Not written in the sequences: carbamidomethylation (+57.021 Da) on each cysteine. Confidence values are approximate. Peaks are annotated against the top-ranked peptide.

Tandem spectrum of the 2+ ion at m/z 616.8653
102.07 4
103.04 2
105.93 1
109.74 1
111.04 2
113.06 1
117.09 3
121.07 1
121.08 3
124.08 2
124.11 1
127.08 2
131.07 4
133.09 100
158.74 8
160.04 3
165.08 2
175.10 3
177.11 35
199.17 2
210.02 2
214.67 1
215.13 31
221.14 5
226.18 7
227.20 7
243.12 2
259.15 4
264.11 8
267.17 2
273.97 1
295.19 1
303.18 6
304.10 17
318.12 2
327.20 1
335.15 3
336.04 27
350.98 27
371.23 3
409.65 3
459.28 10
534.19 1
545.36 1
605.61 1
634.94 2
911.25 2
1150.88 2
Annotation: 303.18 y2+, 371.23 b4+, 459.28 y3+
Top candidate: GSLLFQKRQR
Probability: 90%
Other possibilities: -
Modified residues: none | Formula: C54H93N19O14 | Mass error: +0.9 ppm | Backbone bonds with an ion: 3 of 9 | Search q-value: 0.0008 | Source protein: Myozenin-3 (MYOZ3, Q8TDC0) | Taxon: Homo sapiens | Neutral mass: 1231.716 Da | Residues the ladder does not order: G1-L4, F5-K7, Q9-R10

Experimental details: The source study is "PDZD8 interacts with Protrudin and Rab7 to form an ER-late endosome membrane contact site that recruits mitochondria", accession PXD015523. The sample analysed here came from Homo sapiens. Experimental condition: strain: HCT116; material: cells; treatment: DSP crosslinking; extract: immunoprecipitation, on-bead tryptic digest. The digest was prepared with trypsin. These spectra were measured on Q Exactive Plus. Charge deconvolution was applied to those fragments whose charge was readable.